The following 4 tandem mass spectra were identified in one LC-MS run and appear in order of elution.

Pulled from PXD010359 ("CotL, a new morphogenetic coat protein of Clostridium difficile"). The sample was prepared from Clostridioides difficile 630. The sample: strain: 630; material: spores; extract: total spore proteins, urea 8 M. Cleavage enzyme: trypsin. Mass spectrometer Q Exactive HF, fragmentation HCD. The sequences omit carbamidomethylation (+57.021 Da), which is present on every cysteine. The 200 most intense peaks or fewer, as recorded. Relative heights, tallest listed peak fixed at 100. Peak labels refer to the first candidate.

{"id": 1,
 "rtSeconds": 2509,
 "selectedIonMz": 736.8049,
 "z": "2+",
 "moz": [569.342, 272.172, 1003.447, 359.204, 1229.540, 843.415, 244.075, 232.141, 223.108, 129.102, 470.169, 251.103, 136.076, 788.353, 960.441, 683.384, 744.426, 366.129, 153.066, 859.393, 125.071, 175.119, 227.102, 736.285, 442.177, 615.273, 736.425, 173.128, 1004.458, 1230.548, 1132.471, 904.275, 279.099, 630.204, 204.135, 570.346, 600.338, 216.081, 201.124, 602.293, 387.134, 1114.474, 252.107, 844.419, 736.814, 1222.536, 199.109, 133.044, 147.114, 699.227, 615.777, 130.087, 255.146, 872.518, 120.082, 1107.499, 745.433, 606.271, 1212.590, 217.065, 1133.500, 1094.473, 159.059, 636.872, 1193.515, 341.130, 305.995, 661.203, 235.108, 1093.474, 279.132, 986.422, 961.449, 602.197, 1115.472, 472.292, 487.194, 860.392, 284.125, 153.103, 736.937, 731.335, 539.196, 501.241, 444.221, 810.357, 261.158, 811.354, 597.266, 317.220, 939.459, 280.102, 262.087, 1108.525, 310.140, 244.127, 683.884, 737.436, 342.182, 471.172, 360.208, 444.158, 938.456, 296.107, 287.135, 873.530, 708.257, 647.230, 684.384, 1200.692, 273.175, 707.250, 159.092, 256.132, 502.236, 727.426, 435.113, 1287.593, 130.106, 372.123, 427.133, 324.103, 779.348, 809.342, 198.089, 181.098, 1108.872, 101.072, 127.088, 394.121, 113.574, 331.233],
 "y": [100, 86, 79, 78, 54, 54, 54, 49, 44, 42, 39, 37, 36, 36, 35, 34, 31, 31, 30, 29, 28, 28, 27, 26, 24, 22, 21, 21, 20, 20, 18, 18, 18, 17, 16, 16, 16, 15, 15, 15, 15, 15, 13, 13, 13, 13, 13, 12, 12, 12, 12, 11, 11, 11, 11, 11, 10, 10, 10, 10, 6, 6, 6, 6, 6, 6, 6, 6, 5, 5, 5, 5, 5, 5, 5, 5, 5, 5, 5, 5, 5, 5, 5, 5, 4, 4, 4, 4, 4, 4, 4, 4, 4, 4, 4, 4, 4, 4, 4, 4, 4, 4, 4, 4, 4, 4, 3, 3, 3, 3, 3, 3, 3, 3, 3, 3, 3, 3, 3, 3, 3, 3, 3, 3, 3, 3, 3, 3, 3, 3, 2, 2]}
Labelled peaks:
| m/z | ion |
|---|---|
| 175.119 | y_1 +R |
| 272.172 | y_2 +P |
| 359.204 | y_3 +S |
| 472.292 | y_4 +I |
| 569.342 | y_5 +P |
| 683.384 | y_6 +N |
| 843.415 | y_7 +C |
| 1003.447 | y_8 +C |
| 1229.540 | y_10 +PE |
| 615.273 | y_10++ |
| 244.075 | b_2 +(+26.02)-CG |
| 341.130 | b_3 +P |
| 470.169 | b_4 +E |
| 630.204 | b_5 +C |
| 904.275 | b_7 +CN |
| 255.146 | y_2-NH3 |
| 986.422 | y_8-NH3 |
| 1114.474 | y_9-H2O |
| 606.271 | y_10-H2O++ |
| 159.059 | a_1 |
| 216.081 | a_2 |
| 442.177 | a_4 |
| 173.128 | internal-IS-CO |
| 199.109 | internal-PE-CO |
| 201.124 | internal-IS |
| 227.102 | internal-PE |
| 284.125 | internal-GPE |
| 387.134 | internal-PEC |
| 435.113 | internal-CCN |
| 444.158 | internal-GPEC |
| 661.203 | internal-PECCN |
| 133.044 | C(cam) immonium |
| 273.175 | y_2 M+1 |
| 360.208 | y_3 M+1 |
| 471.172 | b_4 M+1 |
| 570.346 | y_5 M+1 |
| 615.777 | y_10++ M+1 |
| 684.384 | y_6 M+1 |
| 844.419 | y_7 M+1 |
| 1004.458 | y_8 M+1 |
| 1115.472 | y_9-H2O M+1 |
| 1230.548 | y_10 M+1 |
Sequence: (+26.02)-CGPECCNPISPR
Probability: 0.90
Theoretical neutral mass: 1471.6006 Da
Mass error: -3.7 ppm
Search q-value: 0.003
Protein: Exosporium cysteine rich protein (CdeC, Q18AS2)

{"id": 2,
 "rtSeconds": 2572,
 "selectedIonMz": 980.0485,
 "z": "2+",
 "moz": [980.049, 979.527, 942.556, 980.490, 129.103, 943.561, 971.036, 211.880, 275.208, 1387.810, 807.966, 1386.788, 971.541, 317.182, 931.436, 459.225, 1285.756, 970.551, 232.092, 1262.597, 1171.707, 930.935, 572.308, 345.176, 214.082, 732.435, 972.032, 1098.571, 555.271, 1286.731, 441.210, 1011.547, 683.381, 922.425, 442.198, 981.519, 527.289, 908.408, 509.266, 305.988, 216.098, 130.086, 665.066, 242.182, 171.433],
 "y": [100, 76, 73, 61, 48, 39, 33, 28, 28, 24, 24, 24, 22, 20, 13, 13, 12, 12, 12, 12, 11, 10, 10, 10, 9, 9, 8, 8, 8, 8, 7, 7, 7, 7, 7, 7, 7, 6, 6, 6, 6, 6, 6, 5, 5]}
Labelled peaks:
| m/z | ion |
|---|---|
| 275.208 | y_2 +KK |
| 732.435 | y_6 |
| 942.556 | y_8 +PI |
| 1171.707 | y_10 +TK |
| 1285.756 | y_11 +N |
| 1386.788 | y_12 +T |
| 232.092 | b_3 +SSG |
| 345.176 | b_4 +I |
| 459.225 | b_5 +N |
| 572.308 | b_6 +L |
| 129.103 | y_1-H2O |
| 130.086 | y_1-NH3 |
| 214.082 | b_3-H2O |
| 441.210 | b_5-H2O |
| 442.198 | b_5-NH3 |
| 555.271 | b_6-NH3 |
| 317.182 | a_4 |
| 970.551 | precursor-H2O++ |
| 971.036 | precursor-NH3++ |
| 216.098 | internal-TN |
| 943.561 | y_8 M+1 |
| 971.541 | precursor-NH3++ M+1 |
Sequence: SSGINLTNTKPIENTIKK picked at isotope +1
Probability: 0.99
Molecular formula: C84H148N24O29
Theoretical neutral mass: 1957.0844 Da
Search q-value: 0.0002
Protein: Oligopeptidase F (CD630_34890, Q180Y9)

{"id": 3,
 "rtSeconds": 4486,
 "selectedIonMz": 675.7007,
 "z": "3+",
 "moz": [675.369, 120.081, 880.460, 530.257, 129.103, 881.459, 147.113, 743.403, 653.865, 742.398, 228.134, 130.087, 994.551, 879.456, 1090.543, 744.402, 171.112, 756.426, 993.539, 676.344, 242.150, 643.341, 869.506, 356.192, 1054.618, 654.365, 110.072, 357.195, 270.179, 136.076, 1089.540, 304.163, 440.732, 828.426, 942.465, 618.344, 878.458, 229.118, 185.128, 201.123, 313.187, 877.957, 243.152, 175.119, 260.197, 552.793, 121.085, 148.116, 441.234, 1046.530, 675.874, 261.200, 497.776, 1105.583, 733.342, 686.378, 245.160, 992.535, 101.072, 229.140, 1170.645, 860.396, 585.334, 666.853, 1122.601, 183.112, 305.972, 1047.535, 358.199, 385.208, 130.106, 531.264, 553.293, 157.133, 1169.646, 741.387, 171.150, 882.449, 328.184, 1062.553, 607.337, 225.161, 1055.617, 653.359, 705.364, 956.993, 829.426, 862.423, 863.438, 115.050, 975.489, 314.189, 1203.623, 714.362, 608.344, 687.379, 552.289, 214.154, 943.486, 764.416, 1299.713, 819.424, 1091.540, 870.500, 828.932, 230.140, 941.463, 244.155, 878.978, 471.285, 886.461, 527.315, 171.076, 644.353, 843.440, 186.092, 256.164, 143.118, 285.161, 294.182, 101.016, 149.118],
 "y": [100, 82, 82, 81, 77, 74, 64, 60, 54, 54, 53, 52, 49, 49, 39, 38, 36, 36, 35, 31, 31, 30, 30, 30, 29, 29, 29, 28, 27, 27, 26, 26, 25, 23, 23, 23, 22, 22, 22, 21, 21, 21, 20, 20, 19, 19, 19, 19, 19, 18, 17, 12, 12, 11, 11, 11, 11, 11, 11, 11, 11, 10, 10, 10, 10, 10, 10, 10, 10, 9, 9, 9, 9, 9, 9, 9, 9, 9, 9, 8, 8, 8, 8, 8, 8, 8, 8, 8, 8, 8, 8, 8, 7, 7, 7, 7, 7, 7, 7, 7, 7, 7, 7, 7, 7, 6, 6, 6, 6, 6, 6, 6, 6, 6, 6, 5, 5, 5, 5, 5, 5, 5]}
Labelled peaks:
| m/z | ion |
|---|---|
| 175.119 | y_1 +R |
| 304.163 | y_2 +E |
| 530.257 | y_4 +PE |
| 643.341 | y_5 +L |
| 756.426 | y_6 +L |
| 869.506 | y_7 +L |
| 1054.618 | y_9 +GK |
| 1169.646 | y_10 +D |
| 585.334 | y_10++ |
| 714.362 | y_12++ +EE |
| 828.426 | y_14++ +EV |
| 877.957 | y_15++ +V |
| 171.112 | b_2 +IG |
| 270.179 | b_3 +V |
| 705.364 | y_12-H2O++ |
| 819.424 | y_14-H2O++ |
| 143.118 | a_2 |
| 675.369 | precursor+++ |
| 256.164 | internal-GVV |
| 328.184 | internal-VVE |
| 385.208 | internal-GVVE |
| 531.264 | y_4 M+1 |
| 828.932 | y_14++ M+1 |
| 878.458 | y_15++ M+1 |
| 1055.617 | y_9 M+1 |
| 1170.645 | y_10 M+1 |
Sequence: IGVVEVEEDGKLLLPEER picked at isotope +1
Probability: 0.99
Molecular formula: C89H150N22O31
Theoretical neutral mass: 2023.0837 Da
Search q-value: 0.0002
Protein: CRISPR-associated negative autoregulator (CD630_24530, Q182E1)

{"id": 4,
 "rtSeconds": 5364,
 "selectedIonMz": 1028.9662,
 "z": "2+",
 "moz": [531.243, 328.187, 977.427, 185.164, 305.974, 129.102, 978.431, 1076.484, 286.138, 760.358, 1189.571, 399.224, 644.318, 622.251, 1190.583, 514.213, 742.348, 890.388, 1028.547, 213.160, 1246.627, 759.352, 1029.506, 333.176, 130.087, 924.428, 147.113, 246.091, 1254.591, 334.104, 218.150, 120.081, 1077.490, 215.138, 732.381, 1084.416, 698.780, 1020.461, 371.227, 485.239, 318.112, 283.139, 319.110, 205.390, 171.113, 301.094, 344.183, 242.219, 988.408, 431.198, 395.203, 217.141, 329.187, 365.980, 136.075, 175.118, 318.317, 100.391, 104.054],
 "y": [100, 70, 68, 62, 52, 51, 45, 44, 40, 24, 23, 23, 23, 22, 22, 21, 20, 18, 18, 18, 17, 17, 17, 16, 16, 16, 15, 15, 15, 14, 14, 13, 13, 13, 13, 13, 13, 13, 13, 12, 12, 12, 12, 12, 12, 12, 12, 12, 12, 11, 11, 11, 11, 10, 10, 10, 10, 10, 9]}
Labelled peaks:
| m/z | ion |
|---|---|
| 147.113 | y_1 +K |
| 218.150 | y_2 +A |
| 333.176 | y_3 +D |
| 622.251 | y_5 +CE |
| 213.160 | b_2 +IV |
| 328.187 | b_3 +D |
| 399.224 | b_4 +A |
| 760.358 | b_7 +MTE |
| 129.102 | y_1-H2O |
| 130.087 | y_1-NH3 |
| 742.348 | b_7-H2O |
| 185.164 | a_2 |
| 371.227 | a_4 |
| 286.138 | internal-VDA |
| 318.112 | internal-DAM |
| 344.183 | internal-TEL |
| 104.054 | M immonium |
Sequence: IVDAMTELVSM(+15.99)DICEDAK picked at isotope +1
Probability: 0.99
Molecular formula: C84H142N20O33S3
Theoretical neutral mass: 2054.9210 Da
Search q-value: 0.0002
Protein: Pyruvate:ferredoxin oxidoreductase (pfo, Q183B6)